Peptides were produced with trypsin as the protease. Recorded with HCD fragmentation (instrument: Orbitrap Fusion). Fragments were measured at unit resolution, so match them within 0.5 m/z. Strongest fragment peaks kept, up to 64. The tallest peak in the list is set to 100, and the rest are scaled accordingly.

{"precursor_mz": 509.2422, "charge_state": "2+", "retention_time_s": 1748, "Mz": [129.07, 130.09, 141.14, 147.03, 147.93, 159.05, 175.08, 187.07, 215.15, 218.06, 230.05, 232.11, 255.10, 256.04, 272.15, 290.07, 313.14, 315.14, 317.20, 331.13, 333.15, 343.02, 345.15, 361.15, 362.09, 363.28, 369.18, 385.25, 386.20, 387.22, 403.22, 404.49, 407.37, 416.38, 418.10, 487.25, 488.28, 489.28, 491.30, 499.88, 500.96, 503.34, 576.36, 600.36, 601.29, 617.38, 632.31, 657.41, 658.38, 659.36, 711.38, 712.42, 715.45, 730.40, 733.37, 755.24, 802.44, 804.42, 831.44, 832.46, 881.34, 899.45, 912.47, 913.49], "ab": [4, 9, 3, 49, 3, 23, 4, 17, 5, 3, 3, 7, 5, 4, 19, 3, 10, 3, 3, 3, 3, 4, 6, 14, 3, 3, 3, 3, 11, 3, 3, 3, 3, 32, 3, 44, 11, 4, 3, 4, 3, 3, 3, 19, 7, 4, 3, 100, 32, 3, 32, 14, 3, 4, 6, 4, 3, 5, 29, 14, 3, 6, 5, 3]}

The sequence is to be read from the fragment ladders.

The precursor sits at m/z 509.2422 with charge 2+, so the neutral mass is 1016.470 Da.

y series, read from the C-terminus, beginning at water plus a proton (19.018):
y1 175.08: +156.06 = R
y2 272.15: +97.07 = P
y3 386.20: +114.05 = N
y4 487.25: +101.05 = T
y5 600.36: +113.11 = L/I
y6 657.41: +57.05 = G
y? 831.44: +174.03 = maybe S + S
MH+ exceeds the last y ion by 186.04, corresponding to a gap that may be W, or A + D, or E + G, or S + V (this step gives no order)

b series from the N-terminal end, starting value H+ (1.007):
b? 187.07: +186.06 = a gap that may be W, or A + D, or E + G, or S + V (this step gives no order)
b? 361.15: +174.08 = maybe S + S
b? 418.10: +56.95 = G
b? 632.31: +214.21 = a gap that may be D + V, or L/I + T (this step gives no order)
Mass difference, last b ion to MH+ minus H2O: 367.16 = unidentified residues

Partial sequence: <186.06><174.08>GLTNPR. Mass does not tell L from I, so L stands for either.

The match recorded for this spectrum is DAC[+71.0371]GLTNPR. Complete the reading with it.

DA weighs 186.064, for the gap of 186.06.
C[+71.0371] weighs 174.046, for the gap of 174.08.
Calculated mass 1016.471 Da; observed 1016.470 Da.

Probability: 90%
Labelled peaks: 159.05 [a2] | 175.08 [y1] | 187.07 [b2] | 255.10 [y2-NH3] | 272.15 [y2] | 333.15 [a3] | 343.02 [b3-H2O] | 361.15 [b3] | 362.09 [b3 iso1] | 369.18 [y3-NH3] | 386.20 [y3] | 387.22 [y3 iso1] | 416.38 [y7++] | 418.10 [b4] | 487.25 [y4] | 488.28 [y4 iso1] | 600.36 [y5] | 601.29 [y5 iso1] | 632.31 [b6] | 657.41 [y6] | 658.38 [y6 iso1] | 831.44 [y7] | 832.46 [y7 iso1]